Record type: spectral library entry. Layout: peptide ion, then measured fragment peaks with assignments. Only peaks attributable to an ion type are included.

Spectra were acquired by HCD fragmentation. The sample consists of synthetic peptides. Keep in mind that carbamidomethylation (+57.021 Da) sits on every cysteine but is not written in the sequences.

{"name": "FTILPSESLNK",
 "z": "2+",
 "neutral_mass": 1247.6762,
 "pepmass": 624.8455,
 "mass_to_charge": [120.081, 129.102, 187.144, 199.180, 215.139, 221.128, 227.175, 231.113, 249.123, 261.156, 296.124, 314.135, 328.223, 344.197, 362.207, 374.240, 387.703, 401.166, 444.246, 461.272, 514.252, 590.314, 628.292, 677.346, 756.389, 757.377, 774.399, 887.483, 1000.567],
 "intensity": [22, 3, 4, 6, 5, 19, 3, 26, 23, 7, 3, 4, 3, 57, 9, 4, 14, 6, 3, 9, 5, 3, 4, 7, 5, 6, 100, 24, 13],
 "assignment": ["immonium F", "y1-H2O", "int(TI-CO)", "int(IL-CO)", "int(TI)", "a2", "int(IL)", "b2-H2O", "b2", "y2", "int(PSE-H2O)", "int(PSE)", "int(TIL)", "b3-H2O", "b3", "y3", "y7 2+", "int(PSES)", "y8 2+", "y4", "int(PSESL)", "y5", "int(PSESLN)", "y6", "y7-H2O", "y7-NH3", "y7", "y8", "y9"]}
ID confidence: very high

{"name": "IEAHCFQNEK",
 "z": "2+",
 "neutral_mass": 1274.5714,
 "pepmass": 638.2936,
 "mass_to_charge": [102.055, 110.071, 129.102, 130.086, 147.113, 181.108, 209.103, 215.139, 226.083, 243.134, 244.092, 258.145, 276.159, 280.112, 298.097, 308.107, 320.134, 338.145, 369.134, 373.173, 390.199, 423.235, 436.165, 445.166, 451.230, 473.202, 481.711, 498.178, 501.230, 516.201, 517.230, 518.256, 550.204, 572.746, 581.752, 583.267, 611.261, 665.326, 808.332, 825.355, 886.388, 962.414, 1000.424, 1033.452],
 "intensity": [11, 100, 52, 38, 55, 35, 64, 84, 10, 81, 8, 45, 20, 17, 31, 17, 16, 21, 33, 19, 45, 34, 25, 10, 24, 9, 68, 10, 26, 11, 24, 17, 12, 20, 12, 10, 28, 50, 21, 99, 15, 28, 8, 26],
 "assignment": ["immonium E", "immonium H", "y1-H2O", "y1-NH3", "y1", "int(AH-CO)", "int(AH)", "a2", "int(NE-H2O)", "b2", "int(NE)", "y2-H2O", "y2", "int(CF-CO)", "int(HC)", "int(CF)", "int(EAH-H2O)", "int(EAH)", "int(AHC)", "y3-NH3", "y3", "a4", "int(CFQ)", "int(HCF)", "b4", "y7-NH3 2+", "y7 2+", "int(EAHC)", "y4-NH3", "int(AHCF)", "y8 2+", "y4", "int(CFQN)", "y9-H2O 2+", "y9 2+", "a5", "b5", "y5", "y6-NH3", "y6", "b7", "y7", "b8", "y8"]}
ID confidence: very high

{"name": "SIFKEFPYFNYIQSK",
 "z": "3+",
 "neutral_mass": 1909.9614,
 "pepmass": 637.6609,
 "mass_to_charge": [120.081, 129.102, 136.076, 147.113, 173.128, 201.123, 234.145, 250.120, 262.118, 276.170, 278.114, 319.677, 344.192, 345.177, 348.192, 362.203, 376.701, 405.215, 425.229, 441.721, 450.235, 475.287, 506.761, 522.235, 552.282, 571.778, 580.293, 605.331, 631.658, 631.990, 653.830, 718.850, 719.349, 735.366, 752.395, 782.393, 847.419, 849.447, 855.930, 882.435, 899.462, 1012.513, 1062.523, 1159.584, 1273.631],
 "intensity": [33, 3, 7, 3, 45, 23, 8, 2, 5, 3, 2, 2, 2, 2, 2, 10, 8, 3, 34, 4, 19, 29, 8, 3, 4, 5, 24, 4, 6, 9, 3, 8, 8, 5, 100, 4, 13, 3, 57, 9, 39, 38, 8, 8, 3],
 "assignment": ["immonium F", "y1-H2O", "immonium Y", "y1", "a2", "b2", "y2", "int(NY-CO)", "int(FN)", "int(FK)", "int(NY)", "y5 2+", "y3-H2O", "y3-NH3", "b3", "y3", "b6 2+", "int(FKE)", "b7 2+", "y7-NH3 2+", "y7 2+", "y4", "b8 2+", "int(PYFN)", "int(FKEF)", "b9-NH3 2+", "b9 2+", "b5", "precursor-H2O 3+", "precursor-NH3 3+", "y10 2+", "b11 2+", "b11 2+ isotope", "b6-NH3", "b6", "y12 2+", "y13-NH3 2+", "b7", "y13 2+", "y7-NH3", "y7", "b8", "y8", "b9", "b10"]}
ID confidence: very high

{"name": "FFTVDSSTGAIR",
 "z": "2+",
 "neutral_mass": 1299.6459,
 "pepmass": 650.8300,
 "mass_to_charge": [120.081, 173.128, 175.119, 183.113, 201.123, 221.128, 231.113, 249.124, 267.149, 271.176, 288.202, 295.144, 378.180, 396.191, 416.260, 477.250, 517.309, 568.288, 592.278, 604.341, 641.824, 673.361, 691.373, 788.387, 789.380, 806.400, 887.450, 905.468, 988.500, 1006.516, 1153.581],
 "intensity": [89, 22, 15, 5, 9, 3, 3, 7, 87, 3, 4, 37, 26, 19, 8, 3, 8, 6, 2, 15, 3, 2, 57, 4, 3, 100, 2, 47, 7, 86, 6],
 "assignment": ["immonium F", "int(TV-CO)", "y1", "int(TV-H2O)", "int(TV)", "int(FT-CO)", "int(FT-H2O)", "int(FT)", "a2", "y2-NH3", "y2", "b2", "b3-H2O", "b3", "y4", "b4-H2O", "y5", "y11-H2O 2+", "b5-H2O", "y6", "precursor-H2O 2+", "y7-H2O", "y7", "y8-H2O", "y8-NH3", "y8", "y9-H2O", "y9", "y10-H2O", "y10", "y11"]}
ID confidence: very high